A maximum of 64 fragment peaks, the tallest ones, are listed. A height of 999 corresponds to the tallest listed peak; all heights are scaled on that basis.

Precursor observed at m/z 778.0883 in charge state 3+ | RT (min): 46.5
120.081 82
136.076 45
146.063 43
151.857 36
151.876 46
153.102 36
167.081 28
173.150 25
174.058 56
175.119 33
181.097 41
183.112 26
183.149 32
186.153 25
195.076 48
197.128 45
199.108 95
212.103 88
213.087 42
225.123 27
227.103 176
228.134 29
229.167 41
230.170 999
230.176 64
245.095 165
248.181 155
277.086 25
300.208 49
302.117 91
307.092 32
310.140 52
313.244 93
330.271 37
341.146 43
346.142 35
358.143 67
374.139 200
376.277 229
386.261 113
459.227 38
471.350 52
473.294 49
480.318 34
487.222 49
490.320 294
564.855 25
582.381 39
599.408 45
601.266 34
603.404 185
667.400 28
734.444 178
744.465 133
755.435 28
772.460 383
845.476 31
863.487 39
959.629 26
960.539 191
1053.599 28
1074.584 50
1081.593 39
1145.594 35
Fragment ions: 376.277 y1, 490.320 y2, 603.404 y3, 734.444 y4, 863.487 y5, 960.539 y6, 1074.584 y7, 174.058 b1, 302.117 b2, 772.460 b4, 1145.594 b7, 473.294 y2-NH3, 845.476 y5-H2O, 755.435 b4-NH3, 1081.593 b7-CH4SO, 146.063 a1, 744.465 a4, 341.146 int. NPE, 358.143 int. PEM, 374.139 int. PM(ox)E, 487.222 int. PM(ox)EI, 599.408 int. QLK(tmt), 601.266 int. PM(ox)EIN, 230.170 cleaved tag
Candidates:
1. (ac)-MQLK(tmt)PM(ox)EINPEMLNK(tmt)	0.99
Mods: acetylation on the N-terminus, a TMT 6/10/11-plex tag on K4, oxidation on M6 and a TMT 6/10/11-plex tag on K15
Theoretical neutral mass: 2331.2406 Da
Intensity explained: 62%
Bonds covered: 11 of 14
Protein: Ubiquitin carboxyl-terminal hydrolase isozyme L1 (Uchl1, Q00981)
Residues: 1-15
Protein's organism: Rattus norvegicus
Stretches of unproven order: L3-K4, P5-E7

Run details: Origin (species): Rattus norvegicus. The sample: material: whole brain. The protein sample was treated with trypsin for digestion. Acquisition details: instrument Orbitrap Fusion, fragmentation HCD.